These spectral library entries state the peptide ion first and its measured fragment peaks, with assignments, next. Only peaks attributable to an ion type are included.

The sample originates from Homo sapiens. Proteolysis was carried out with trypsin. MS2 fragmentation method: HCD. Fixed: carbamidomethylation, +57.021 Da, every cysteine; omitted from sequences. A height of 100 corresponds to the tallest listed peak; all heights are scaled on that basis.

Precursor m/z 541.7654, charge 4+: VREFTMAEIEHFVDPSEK
173.0925	7 y(3)-H2O^2+
201.0873	10 internal AE
239.1507	8 b(2)-NH3
249.0987	5 internal EH-H2O
258.1466	10 y(2)-H2O
267.1092	5 internal EH
276.1562	9 y(2)
285.1353	5 internal HF
296.1249	7 internal PSE-H2O
314.1354	5 internal PSE
357.2245	4 a(3)
363.1894	12 y(3)
380.1963	6 internal IEH
385.2184	11 b(3)
442.2303	13 y(4)-H2O
460.2411	100 y(4)
479.7383	10 y(8)^2+
499.2313	15 internal HFVD
504.2960	10 a(4)
532.2895	20 b(4)
544.2578	5 y(9)^2+
575.2634	8 y(5)
600.8006	7 y(10)^2+
605.3427	14 a(5)
615.3264	30 b(5)-H2O
633.3374	42 b(5)
665.3216	7 y(11)^2+
674.3417	7 y(6)
700.8371	13 y(12)^2+
736.3841	9 a(6)
764.3781	20 b(6)
766.3684	5 y(13)^2+
821.4031	17 y(7)
835.4139	7 b(7)
941.4355	20 y(8)-NH3
958.4629	8 y(8)
1087.5078	4 y(9)
Match probability: 99%